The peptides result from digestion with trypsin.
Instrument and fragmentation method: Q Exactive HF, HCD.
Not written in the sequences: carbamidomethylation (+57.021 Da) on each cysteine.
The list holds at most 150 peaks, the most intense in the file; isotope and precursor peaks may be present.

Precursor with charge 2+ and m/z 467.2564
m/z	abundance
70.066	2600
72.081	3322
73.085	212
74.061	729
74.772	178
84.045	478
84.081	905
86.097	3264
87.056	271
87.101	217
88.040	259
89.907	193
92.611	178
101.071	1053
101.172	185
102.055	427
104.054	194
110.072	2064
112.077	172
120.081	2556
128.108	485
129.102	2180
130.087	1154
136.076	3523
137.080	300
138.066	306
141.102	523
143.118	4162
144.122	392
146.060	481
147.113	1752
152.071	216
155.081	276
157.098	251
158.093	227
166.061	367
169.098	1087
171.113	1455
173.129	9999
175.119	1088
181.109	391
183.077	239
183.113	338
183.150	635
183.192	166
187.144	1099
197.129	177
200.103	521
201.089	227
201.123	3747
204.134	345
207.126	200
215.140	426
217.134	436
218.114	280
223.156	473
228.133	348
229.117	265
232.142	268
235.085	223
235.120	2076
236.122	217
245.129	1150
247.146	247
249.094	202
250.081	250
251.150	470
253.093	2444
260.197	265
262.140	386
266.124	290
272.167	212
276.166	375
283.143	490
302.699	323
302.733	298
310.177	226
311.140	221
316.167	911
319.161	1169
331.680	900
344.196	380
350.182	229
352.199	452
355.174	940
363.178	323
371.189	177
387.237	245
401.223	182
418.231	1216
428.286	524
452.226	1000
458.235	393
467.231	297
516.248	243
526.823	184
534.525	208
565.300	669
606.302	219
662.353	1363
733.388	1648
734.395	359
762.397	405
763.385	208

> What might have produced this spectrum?
* TVAPFVGDK | almost certain, 99%

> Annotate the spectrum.
imm. P: 70.066
imm. V: 72.081
imm. V 13C: 73.085
a1: 74.061
imm. K-NH3: 84.081
imm. D: 88.040
imm. F: 120.081
y1-H2O: 129.102
y1-NH3: 130.087
internal-AP-CO: 141.102
internal-VA-CO: 143.118
internal-VA-CO 13C: 144.122
y1: 147.113
internal-VG: 157.098
internal-AP: 169.098
internal-VA: 171.113
a2: 173.129
b2-H2O: 183.113
b2: 201.123
internal-PF-CO: 217.134
internal-PF: 245.129
internal-FV: 247.146
y2: 262.140
internal-APF: 316.167
y3: 319.161
y6++: 331.680
internal-PFV: 344.196
y4: 418.231
internal-PFVGD: 516.248
y5: 565.300
y6: 662.353
y7: 733.388
y7 13C: 734.395

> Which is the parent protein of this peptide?
Zygote defective protein 9 (zyg-9, G5EEM5, Caenorhabditis elegans), residues 812 to 820.

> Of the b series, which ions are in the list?
b2.

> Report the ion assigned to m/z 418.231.
At m/z 418.231 the ion is y4, which denotes the last 4 residues (VGDK), charge 1+.

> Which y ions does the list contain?
y1, y2, y3, y4, y5, y6 and y7.